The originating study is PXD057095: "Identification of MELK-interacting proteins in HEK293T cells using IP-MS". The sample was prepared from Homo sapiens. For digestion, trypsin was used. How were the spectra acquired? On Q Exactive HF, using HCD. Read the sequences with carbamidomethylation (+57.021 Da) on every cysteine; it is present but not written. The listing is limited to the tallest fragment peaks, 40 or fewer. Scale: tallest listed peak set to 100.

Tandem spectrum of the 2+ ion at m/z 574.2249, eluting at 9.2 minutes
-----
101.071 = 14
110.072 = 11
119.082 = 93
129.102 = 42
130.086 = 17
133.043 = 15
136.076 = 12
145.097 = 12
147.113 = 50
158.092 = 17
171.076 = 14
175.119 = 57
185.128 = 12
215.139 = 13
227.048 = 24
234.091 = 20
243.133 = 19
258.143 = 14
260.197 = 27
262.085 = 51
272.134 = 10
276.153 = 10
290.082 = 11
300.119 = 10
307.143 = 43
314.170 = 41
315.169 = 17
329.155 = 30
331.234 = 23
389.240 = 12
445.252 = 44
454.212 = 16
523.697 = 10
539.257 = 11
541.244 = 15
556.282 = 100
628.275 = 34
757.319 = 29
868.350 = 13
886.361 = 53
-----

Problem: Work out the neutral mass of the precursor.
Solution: The expression (m/z − 1.00728) × 2 evaluates to 1146.435 Da.

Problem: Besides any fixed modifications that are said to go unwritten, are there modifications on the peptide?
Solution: Modifications to report: none.

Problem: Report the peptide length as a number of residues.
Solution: 9 residues.

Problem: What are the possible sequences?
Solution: TCEESSFCK (secure)

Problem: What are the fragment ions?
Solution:
mz,ion
886.361,y7+
262.085,b2+
147.113,y1+
307.143,y2+
129.102,y1-H2O+
628.275,y5+
757.319,y6+
234.091,a2+
130.086,y1-NH3+
454.212,y3+
541.244,y4+
133.043,imm C(cam)
868.350,y7-H2O+
523.697,y8++